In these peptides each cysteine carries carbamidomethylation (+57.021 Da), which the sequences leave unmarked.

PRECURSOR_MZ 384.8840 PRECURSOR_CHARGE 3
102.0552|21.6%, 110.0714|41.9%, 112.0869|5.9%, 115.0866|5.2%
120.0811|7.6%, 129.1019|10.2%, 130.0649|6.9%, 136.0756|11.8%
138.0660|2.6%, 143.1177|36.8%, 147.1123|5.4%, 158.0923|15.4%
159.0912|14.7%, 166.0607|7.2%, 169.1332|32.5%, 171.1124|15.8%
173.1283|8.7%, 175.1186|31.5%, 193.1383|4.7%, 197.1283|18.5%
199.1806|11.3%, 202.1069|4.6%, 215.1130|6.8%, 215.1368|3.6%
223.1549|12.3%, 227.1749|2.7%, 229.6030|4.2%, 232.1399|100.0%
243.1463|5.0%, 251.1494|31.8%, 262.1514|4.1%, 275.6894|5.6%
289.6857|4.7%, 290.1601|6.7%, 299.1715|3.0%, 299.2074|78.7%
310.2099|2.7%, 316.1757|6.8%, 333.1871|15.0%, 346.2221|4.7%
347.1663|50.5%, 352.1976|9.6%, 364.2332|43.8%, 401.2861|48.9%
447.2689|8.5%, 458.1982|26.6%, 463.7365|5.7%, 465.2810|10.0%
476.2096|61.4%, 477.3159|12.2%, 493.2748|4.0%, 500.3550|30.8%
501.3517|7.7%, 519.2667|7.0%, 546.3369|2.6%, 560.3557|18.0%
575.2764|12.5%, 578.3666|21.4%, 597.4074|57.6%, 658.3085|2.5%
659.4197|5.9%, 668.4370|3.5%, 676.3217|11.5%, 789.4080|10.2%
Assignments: 102.06 immonium E; 110.07 immonium H; 112.09 immonium R-NH3; 158.09 y1-NH3; 175.12 y1; 197.13 internal IT-H2O; 199.18 a2; 215.11 y2-NH3; 215.14 internal IT; 223.15 internal IH-CO; 227.17 b2; 229.60 y4-H2O++; 232.14 y2; 251.15 internal IH; 289.69 b5++; 346.22 b3-H2O; 347.17 y3; 352.20 internal HIT; 364.23 b3; 458.20 y4-H2O; 463.74 y8++; 465.28 internal IHIT; 476.21 y4; 477.32 b4; 560.36 b5-H2O; 575.28 y5; 578.37 b5; 658.31 y6-H2O; 659.42 b6-H2O; 676.32 y6; 789.41 y7
Proposed sequence: LIHITVEDGR
Confidence: 99%
Runners-up: none
Theoretical neutral mass: 1151.6299 Da | Cleavages seen: 8 of 9 | Protein: Outer dynein arm-docking complex subunit 3 (ODAD3, A5D8V7) | Location: 473-482 | Organism: Homo sapiens | Residues the ladder does not order: none

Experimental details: The sample under study is from Homo sapiens. The sample: material: ejaculated spermatozoa. Peptides were generated by digestion with trypsin. Peptides were fragmented with HCD.